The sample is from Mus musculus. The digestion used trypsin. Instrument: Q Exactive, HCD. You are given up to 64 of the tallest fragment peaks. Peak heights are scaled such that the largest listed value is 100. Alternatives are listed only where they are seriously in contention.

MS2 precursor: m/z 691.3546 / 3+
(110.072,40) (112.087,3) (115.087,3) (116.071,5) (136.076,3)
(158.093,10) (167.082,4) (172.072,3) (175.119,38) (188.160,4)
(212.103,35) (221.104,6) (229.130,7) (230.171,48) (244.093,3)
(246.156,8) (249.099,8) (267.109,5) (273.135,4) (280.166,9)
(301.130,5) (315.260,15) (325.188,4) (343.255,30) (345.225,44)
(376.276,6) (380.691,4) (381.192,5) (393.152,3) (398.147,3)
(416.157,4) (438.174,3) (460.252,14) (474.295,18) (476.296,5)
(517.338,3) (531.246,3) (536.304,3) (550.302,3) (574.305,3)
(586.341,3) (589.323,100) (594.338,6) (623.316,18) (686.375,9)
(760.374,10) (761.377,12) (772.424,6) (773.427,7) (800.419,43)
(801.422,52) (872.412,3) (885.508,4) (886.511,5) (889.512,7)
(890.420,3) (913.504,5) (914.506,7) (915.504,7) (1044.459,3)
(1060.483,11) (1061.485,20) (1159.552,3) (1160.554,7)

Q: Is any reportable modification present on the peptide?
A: Yes, the following: a TMT 6/10/11-plex tag on the N-terminus.

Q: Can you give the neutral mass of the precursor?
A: Mass (neutral) 2071.042 Da, computed as (m/z − 1.00728) × 3.

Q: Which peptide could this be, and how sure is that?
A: [TMT6plex]-IMDPNIVGNEHYDVAR 0.99

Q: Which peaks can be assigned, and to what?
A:
| m/z | ion |
|---|---|
| 110.072 | imm H |
| 112.087 | imm R-NH3 |
| 136.076 | imm Y |
| 158.093 | y1-NH3 |
| 172.072 | internal GN |
| 175.119 | y1 |
| 212.103 | internal PN |
| 229.130 | y2-NH3 |
| 230.171 | tag ion |
| 244.093 | internal NE |
| 246.156 | y2 |
| 249.099 | internal EH-H2O |
| 267.109 | internal EH |
| 273.135 | internal HY-CO |
| 301.130 | internal HY |
| 315.260 | a1 |
| 325.188 | internal PNI |
| 343.255 | b1 |
| 345.225 | y3 |
| 380.691 | y6(2+) |
| 416.157 | internal HYD |
| 438.174 | internal GNEH |
| 460.252 | y4 |
| 474.295 | b2 |
| 589.323 | b3 |
| 623.316 | y5 |
| 686.375 | b4 |
| 760.374 | y6 |
| 772.424 | a5 |
| 800.419 | b5 |
| 885.508 | a6 |
| 913.504 | b6 |
| 1060.483 | y9 |
| 1159.552 | y10 |

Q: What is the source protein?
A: ATP synthase F(1) complex catalytic subunit beta, mitochondrial (Atp5f1b, P56480), residues 407 to 422.